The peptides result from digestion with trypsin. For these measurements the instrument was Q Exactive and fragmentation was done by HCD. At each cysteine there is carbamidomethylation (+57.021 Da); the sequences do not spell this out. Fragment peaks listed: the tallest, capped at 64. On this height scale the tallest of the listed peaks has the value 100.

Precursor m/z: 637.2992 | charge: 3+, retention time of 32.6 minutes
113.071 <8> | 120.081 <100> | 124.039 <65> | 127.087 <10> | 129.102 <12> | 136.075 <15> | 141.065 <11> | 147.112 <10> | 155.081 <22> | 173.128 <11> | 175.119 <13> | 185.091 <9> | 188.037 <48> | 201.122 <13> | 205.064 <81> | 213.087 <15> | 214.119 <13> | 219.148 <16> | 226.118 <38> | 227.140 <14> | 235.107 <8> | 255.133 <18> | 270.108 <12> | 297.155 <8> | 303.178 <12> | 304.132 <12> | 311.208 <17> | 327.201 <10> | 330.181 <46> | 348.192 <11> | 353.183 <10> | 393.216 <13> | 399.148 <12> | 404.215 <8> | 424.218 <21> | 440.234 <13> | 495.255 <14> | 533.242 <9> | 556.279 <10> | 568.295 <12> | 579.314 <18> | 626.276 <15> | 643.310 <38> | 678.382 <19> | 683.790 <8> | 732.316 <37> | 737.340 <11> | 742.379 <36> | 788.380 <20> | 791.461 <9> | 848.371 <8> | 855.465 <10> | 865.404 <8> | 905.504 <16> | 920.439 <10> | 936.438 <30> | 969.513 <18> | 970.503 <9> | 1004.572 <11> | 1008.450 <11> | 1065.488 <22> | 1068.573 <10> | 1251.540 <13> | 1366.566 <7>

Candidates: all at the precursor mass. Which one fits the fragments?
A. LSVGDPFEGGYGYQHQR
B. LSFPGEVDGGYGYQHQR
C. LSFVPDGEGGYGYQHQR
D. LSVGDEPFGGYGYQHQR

It is C, LSFVPDGEGGYGYQHQR. Ion matches (b and y): 9 for A, 10 for B, 15 for C and 9 for D.

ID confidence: firm
Ions assigned: 120.08 = imm(F), 136.08 = imm(Y), 173.13 = a2, 175.12 = y1, 201.12 = b2, 270.11 = PDG internal, 303.18 = y2, 330.18 = b3-H2O, 348.19 = b3, 399.15 = PDGE internal, 440.23 = y3, 533.24 = y9++, 568.30 = y4, 626.28 = y11++, 683.79 = y12++, 732.32 = y13++, 788.38 = y6, 1008.45 = y8, 1065.49 = y9, 1251.54 = y11, 1366.57 = y12